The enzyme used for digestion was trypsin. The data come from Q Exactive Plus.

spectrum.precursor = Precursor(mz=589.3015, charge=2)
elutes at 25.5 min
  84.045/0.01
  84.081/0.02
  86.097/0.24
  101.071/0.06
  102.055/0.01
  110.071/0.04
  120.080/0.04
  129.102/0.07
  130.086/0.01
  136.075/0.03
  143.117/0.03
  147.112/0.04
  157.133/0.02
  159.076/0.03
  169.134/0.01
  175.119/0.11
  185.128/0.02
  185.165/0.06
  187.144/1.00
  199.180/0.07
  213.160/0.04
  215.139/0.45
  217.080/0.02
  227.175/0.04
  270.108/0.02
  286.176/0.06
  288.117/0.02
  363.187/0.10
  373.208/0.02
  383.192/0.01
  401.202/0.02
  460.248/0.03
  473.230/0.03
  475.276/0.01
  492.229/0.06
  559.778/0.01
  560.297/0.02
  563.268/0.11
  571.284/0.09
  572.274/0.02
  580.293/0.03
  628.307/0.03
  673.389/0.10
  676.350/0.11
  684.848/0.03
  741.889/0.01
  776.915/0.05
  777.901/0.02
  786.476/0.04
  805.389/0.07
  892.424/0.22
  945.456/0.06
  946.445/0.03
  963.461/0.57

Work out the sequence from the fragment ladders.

The precursor is at m/z 589.3015, its charge is 2+, and its neutral mass is 1176.588 Da.

The y ions, taken from the C-terminus, build up from water plus a proton (19.018):
y1 147.112: +128.094 = K
y3 363.187: +216.075 = perhaps D + T, or E + S (order unknown)
y4 492.229: +129.042 = E
y5 563.268: +71.039 = A
y6 676.350: +113.082 = L/I
y7 805.389: +129.039 = E
y8 892.424: +87.035 = S
y9 963.461: +71.037 = A
Intact peptide (MH+) less the final y ion: 214.13 = perhaps L/I + T (order unknown)

b series, read from the N-terminus, beginning at a proton (1.007):
b2 215.139: +214.132 = perhaps L/I + T (order unknown)
b3 286.176: +71.037 = A
b4 373.208: +87.032 = S

So far the sequence reads [gap 214.132]ASELAE[gap 216.075]K, with masses in place of the unread parts. L is written for L/I.

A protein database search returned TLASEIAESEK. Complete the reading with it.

The gap of 214.132 is TL, calculated 214.132.
The gap of 216.075 is SE, calculated 216.075.
Calculated mass 1176.587 Da; observed 1176.588 Da.

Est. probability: 99%
Marked peaks: 187.144 -> a2, 963.461 -> y9, 215.139 -> b2, 86.097 -> L/I immonium, 892.424 -> y8, 676.350 -> y6, 563.268 -> y5, 363.187 -> y3, 129.102 -> y1-H2O, 805.389 -> y7, 286.176 -> b3, 492.229 -> y4, 945.456 -> y9-H2O, 147.112 -> y1, 159.076 -> int AS, 473.230 -> y9-H2O(2+), 580.293 -> precursor-H2O(2+), 84.081 -> K-NH3 immonium, 401.202 -> int LASE, 185.128 -> int LA, 288.117 -> int ASE, 157.133 -> int LA-CO, 373.208 -> b4, 270.108 -> int ASE-H2O, 217.080 -> int SE, 84.045 -> E-H2O immonium, 102.055 -> E immonium, 130.086 -> y1-NH3